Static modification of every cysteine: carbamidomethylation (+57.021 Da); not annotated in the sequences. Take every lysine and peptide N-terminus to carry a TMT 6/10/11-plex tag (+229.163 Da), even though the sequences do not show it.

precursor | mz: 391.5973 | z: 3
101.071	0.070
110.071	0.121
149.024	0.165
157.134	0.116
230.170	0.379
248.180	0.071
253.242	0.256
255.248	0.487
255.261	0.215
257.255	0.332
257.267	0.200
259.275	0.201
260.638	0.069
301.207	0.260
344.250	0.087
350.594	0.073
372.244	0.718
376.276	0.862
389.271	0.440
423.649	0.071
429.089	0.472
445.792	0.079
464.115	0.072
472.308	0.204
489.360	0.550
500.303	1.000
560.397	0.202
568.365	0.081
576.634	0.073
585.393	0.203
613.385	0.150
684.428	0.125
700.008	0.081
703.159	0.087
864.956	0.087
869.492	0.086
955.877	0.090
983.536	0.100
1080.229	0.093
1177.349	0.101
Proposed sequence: AAQLAIK - 99%
Mass error: +0.5 ppm
Share of listed intensity explained: 53%
Source protein: 60S ribosomal protein L32 (A0A3Q2CX18)
Organism: Cyprinodon variegatus
Residues the ladder does not order: none
Marked peaks: b3 = 500.30, y1 = 376.28, b2 = 372.24, y2 = 489.36, tag ion = 230.17, b1 = 301.21, a3 = 472.31, a4 = 585.39, y3 = 560.40, b4 = 613.39, b5 = 684.43, a2 = 344.25, imm. Q = 101.07

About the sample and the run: Taxon: Cyprinodon variegatus. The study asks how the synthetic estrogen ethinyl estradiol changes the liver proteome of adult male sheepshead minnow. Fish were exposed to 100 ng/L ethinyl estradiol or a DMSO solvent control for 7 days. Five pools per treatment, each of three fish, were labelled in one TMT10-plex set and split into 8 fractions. Sample conditions: run type: fraction series; material: liver; sex: male; TMT mix: 5 ethinyl estradiol 100 ng/L pools and 5 solvent control (DMSO) pools; time: 7 days exposure. The digesting enzyme was trypsin. Source instrument: LTQ Orbitrap Elite.